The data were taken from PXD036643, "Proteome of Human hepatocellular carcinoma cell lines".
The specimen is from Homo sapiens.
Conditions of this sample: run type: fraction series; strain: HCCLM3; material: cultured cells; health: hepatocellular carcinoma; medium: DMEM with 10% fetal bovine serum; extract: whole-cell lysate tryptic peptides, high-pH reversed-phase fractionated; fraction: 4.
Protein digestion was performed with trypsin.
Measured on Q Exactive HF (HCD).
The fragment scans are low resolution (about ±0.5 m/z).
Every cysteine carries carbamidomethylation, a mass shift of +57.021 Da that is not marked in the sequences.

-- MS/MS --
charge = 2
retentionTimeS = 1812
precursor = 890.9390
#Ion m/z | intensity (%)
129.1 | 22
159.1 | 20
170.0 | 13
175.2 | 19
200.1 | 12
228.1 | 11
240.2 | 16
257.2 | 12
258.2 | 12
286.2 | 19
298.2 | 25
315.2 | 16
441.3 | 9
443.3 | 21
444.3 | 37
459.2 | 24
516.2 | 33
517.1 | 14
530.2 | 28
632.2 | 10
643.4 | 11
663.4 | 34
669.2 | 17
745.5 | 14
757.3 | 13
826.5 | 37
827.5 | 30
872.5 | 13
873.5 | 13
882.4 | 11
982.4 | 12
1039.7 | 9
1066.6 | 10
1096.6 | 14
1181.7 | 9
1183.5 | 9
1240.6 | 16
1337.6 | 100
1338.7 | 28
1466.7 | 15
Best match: WKEPGSGGPQNLSGPGGR (very strong)
Mods: none
Calculated monoisotopic mass: 1779.8652 Da
Mass error: -1.0 ppm
Cleavages seen: 12 of 17
Source protein: Nonsense-mediated mRNA decay factor SMG9 (SMG9, Q9H0W8)
Neutral mass: 1779.863 Da
Residues whose order the peaks leave open: W1-K2, P9-Q10, G14-G17
Assigned peaks: y1+ = 175.2; b2-NH3+ = 298.2; b2+ = 315.2; y5+ = 443.3; b3+ = 444.3; y6+ = 530.2; y7+ = 643.4; y8+ = 757.3; y10+ = 982.4; y11+ = 1039.7; y12+ = 1096.6; y13+ = 1183.5; y14+ = 1240.6; y15+ = 1337.6; b13+ = 1338.7; y16+ = 1466.7